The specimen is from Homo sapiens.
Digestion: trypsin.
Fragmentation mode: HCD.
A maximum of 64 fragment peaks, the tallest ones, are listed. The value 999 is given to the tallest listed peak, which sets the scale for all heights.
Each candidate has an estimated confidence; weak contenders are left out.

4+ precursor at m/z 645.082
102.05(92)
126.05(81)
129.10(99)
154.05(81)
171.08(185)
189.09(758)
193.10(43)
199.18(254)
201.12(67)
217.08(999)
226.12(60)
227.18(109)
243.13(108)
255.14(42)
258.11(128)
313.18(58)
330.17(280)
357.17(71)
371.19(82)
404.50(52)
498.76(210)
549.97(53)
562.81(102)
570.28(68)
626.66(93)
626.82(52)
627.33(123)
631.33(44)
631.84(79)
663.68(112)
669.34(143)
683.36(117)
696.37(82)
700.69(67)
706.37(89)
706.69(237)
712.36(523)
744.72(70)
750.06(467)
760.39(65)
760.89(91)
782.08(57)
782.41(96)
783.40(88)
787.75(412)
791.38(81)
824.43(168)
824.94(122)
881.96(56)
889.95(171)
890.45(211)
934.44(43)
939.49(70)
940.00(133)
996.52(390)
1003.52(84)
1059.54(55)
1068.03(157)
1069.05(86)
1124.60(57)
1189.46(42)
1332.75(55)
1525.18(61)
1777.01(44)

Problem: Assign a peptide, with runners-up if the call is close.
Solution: SELIEQVMKEEHKPQQNGISPR (prob. 0.99)

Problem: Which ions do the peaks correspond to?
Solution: imm(E) 102.05; a2 189.09; LI-CO internal 199.18; IS internal 201.12; b2 217.08; PQ internal 226.12; LI internal 227.18; EL internal 243.13; y2-NH3 255.14; EQ internal 258.11; y6-H2O²⁺ 313.18; b3 330.17; EQV internal 357.17; IEQ internal 371.19; y9²⁺ 498.76; y14³⁺ 549.97; y10²⁺ 562.81; y16³⁺ 626.66; y11²⁺ 631.33; y17³⁺ 669.34; y18³⁺ 712.36; y19³⁺ 750.06; y13²⁺ 760.39; y13²⁺ M+1 760.89; y20³⁺ 787.75; y14²⁺ 824.43; y15²⁺ 889.95; y15²⁺ M+1 890.45; y16²⁺ 939.49; y16²⁺ M+1 940.00; y9 996.52; y17²⁺ 1003.52; y18-NH3²⁺ 1059.54; y18²⁺ 1068.03; y10 1124.60

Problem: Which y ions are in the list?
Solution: y9, y10, y11, y13, y14, y15, y16, y17, y18, y19 and y20.

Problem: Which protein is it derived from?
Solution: Ubiquitin carboxyl-terminal hydrolase 13 (USP13, Q92995), residues 406 to 427.